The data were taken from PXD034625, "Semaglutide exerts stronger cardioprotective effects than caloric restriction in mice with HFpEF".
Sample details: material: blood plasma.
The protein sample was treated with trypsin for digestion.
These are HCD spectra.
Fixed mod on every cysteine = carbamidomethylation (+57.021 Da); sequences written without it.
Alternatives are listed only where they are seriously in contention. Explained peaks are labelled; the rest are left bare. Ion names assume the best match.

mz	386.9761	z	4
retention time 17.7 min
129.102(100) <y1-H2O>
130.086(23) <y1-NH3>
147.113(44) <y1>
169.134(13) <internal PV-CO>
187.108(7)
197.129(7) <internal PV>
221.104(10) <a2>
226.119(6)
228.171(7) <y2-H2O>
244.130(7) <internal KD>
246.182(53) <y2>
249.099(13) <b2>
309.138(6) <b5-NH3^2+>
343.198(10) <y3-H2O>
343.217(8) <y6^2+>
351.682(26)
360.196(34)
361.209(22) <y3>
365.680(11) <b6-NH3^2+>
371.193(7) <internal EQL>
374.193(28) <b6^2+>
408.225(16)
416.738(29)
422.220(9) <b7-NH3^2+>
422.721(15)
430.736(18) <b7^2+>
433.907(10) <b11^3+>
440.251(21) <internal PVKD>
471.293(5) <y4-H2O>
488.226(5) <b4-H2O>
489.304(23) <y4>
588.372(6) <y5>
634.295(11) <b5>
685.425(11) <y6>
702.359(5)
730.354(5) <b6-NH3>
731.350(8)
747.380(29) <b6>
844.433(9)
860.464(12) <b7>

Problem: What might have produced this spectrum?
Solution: [-17.0265]-QHKEQLLPVKDVK, 99%

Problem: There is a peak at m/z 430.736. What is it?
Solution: The peak at m/z 430.736 comes from b7^2+, that is, the first 7 residues (QHKEQLL), charge 2+.